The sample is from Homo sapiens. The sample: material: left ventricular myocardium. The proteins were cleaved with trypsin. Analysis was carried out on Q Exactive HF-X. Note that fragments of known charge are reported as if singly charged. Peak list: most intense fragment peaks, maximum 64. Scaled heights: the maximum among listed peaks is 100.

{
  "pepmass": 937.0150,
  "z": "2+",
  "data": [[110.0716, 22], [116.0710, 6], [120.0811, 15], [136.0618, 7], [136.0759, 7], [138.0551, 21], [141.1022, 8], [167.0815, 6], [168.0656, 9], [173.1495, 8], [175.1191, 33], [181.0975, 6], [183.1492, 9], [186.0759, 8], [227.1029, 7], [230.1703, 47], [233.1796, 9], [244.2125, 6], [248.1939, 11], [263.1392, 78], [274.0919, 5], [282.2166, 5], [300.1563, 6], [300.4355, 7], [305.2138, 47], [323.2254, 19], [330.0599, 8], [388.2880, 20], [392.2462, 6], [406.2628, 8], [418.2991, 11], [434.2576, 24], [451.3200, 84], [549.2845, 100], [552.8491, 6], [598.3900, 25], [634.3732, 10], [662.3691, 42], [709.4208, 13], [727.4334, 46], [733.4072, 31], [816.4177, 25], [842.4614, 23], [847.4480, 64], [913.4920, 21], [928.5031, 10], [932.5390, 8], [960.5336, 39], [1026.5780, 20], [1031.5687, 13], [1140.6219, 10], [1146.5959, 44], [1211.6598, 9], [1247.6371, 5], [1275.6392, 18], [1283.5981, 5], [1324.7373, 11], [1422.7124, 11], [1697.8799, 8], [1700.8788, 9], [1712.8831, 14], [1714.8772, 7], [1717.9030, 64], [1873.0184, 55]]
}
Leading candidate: (+304.21)-EDIANLADEFK(+304.21) 99%
Modifications: a TMTpro tag on the N-terminus and a TMTpro tag on K11; Molecular formula: C71[13C]14H135N15[15N]4O27; Calculated monoisotopic mass: 1872.0126 Da; Share of listed intensity explained: 61%; Cleavages seen: 10 of 10; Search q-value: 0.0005; Source protein: Aconitate hydratase, mitochondrial (ACO2, Q99798); Protein's organism: Homo sapiens; Stretches of unproven order: none
Assigned peaks:
  451.3200 y1
  598.3900 y2
  727.4334 y3
  842.4614 y4
  913.4920 y5
  1026.5780 y6
  1140.6219 y7
  1211.6598 y8
  1324.7373 y9
  434.2576 b1
  549.2845 b2
  662.3691 b3
  733.4072 b4
  847.4480 b5
  960.5336 b6
  1031.5687 b7
  1146.5959 b8
  1275.6392 b9
  1422.7124 b10
  709.4208 y3-H2O
  406.2628 a1
  634.3732 a3
  932.5390 a6
  1247.6371 a9
  928.5031 prec-NH3 2+
  1873.0184 prec
  300.1563 int(DIA)
  120.0811 imm F
  305.2138 intact tag